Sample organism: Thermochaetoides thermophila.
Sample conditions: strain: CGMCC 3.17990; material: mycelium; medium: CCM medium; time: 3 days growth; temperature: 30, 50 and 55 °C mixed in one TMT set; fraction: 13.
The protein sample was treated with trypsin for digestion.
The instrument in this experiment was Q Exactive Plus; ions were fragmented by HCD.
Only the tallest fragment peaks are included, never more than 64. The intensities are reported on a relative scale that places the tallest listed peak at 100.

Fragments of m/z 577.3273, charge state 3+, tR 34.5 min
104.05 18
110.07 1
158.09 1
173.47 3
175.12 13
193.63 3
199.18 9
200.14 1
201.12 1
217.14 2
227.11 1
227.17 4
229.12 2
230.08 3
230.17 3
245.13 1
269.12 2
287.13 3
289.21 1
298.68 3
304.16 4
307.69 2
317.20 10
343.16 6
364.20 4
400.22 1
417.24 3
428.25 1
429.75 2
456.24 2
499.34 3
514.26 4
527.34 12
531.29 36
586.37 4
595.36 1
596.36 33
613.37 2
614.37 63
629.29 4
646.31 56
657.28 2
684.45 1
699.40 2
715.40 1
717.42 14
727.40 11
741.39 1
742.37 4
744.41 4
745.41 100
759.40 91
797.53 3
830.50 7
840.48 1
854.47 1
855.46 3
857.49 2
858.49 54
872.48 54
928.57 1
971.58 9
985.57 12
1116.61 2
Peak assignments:
* 175.12 = y1
* 304.16 = y2
* 417.24 = y3
* 531.29 = y4
* 646.31 = y5
* 759.40 = y6
* 872.48 = y7
* 985.57 = y8
* 1116.61 = y9
* 317.20 = b1
* 527.34 = b3
* 614.37 = b4
* 745.41 = b5
* 858.49 = b6
* 971.58 = b7
* 158.09 = y1-NH3
* 287.13 = y2-NH3
* 400.22 = y3-NH3
* 514.26 = y4-NH3
* 629.29 = y5-NH3
* 741.39 = y6-H2O
* 742.37 = y6-NH3
* 854.47 = y7-H2O
* 855.46 = y7-NH3
* 596.36 = b4-H2O
* 727.40 = b5-H2O
* 840.48 = b6-H2O
* 289.21 = a1
* 499.34 = a3
* 586.37 = a4
* 717.42 = a5
* 830.50 = a6
* 199.18 = int LI-CO
* 201.12 = int LS
* 217.14 = int ML-CO
* 227.17 = int LI
* 229.12 = int ID
* 230.08 = int DN
* 245.13 = int ML
* 343.16 = int IDN
* 456.24 = int IIDN
* 104.05 = immonium M
* 230.17 = whole tag
Putative IDs:
1. [+229.1629]-SPLSMLIIDNIER [99%]
Mods: a TMT 6/10/11-plex tag on the N-terminus | Theoretical neutral mass: 1728.9647 Da | Matched intensity: 94% | Protein match: Vesicular-fusion protein SEC18 (CTHT_0006660, G0RYH0) | Location: 721-733 | Organism: Chaetomium thermophilum | Neutral mass: 1728.960 Da | Residues the ladder does not order: P2-L3